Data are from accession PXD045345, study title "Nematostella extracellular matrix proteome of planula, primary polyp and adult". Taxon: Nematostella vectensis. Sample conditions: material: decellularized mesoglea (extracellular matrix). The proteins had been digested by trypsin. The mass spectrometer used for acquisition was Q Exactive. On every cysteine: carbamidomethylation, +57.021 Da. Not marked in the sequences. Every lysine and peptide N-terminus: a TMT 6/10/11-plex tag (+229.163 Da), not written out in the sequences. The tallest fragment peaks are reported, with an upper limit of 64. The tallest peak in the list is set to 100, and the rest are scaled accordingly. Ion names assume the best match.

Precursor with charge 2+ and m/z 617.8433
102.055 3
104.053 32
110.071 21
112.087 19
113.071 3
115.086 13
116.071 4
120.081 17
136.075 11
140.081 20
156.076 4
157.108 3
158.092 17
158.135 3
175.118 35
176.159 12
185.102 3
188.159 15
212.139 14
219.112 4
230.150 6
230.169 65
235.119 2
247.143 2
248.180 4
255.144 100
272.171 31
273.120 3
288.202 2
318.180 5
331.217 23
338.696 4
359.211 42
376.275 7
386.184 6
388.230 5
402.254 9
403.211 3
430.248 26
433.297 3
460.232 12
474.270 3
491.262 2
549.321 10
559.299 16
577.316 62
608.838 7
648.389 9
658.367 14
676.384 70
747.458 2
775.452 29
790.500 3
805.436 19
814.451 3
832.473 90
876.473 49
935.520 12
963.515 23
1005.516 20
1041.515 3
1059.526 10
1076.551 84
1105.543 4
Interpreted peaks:
- y1 +R, 175.118
- y2 +P, 272.171
- y3 +M, 403.211
- y4 +G, 460.232
- y5 +V, 559.299
- y6 +V, 658.367
- y7 +F, 805.436
- y8 +A, 876.473
- b1 +E, 359.211
- b2 +A, 430.248
- b3 +F, 577.316
- b4 +V, 676.384
- b5 +V, 775.452
- b6 +G, 832.473
- b7 +M, 963.515
- y1-H2O, 157.108
- y1-NH3, 158.092
- y2-NH3, 255.144
- y3-NH3, 386.184
- a1, 331.217
- a2, 402.254
- a3, 549.321
- a4, 648.389
- a5, 747.458
- a7, 935.520
- precursor-H2O²⁺, 608.838
- int. AF, 219.112
- int. FV, 247.143
- int. AFV, 318.180
- imm. E, 102.055
- imm. M, 104.053
- imm. R-NH3, 112.087
- imm. F, 120.081
- whole tag, 230.169
Assignment: EAFVVGMPR - almost certain
Theoretical neutral mass: 1233.6743 Da
Mass error: -1.8 ppm
Matched intensity: 75%
Backbone bonds with an ion: 8 of 8
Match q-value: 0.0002
Residues whose order the peaks leave open: none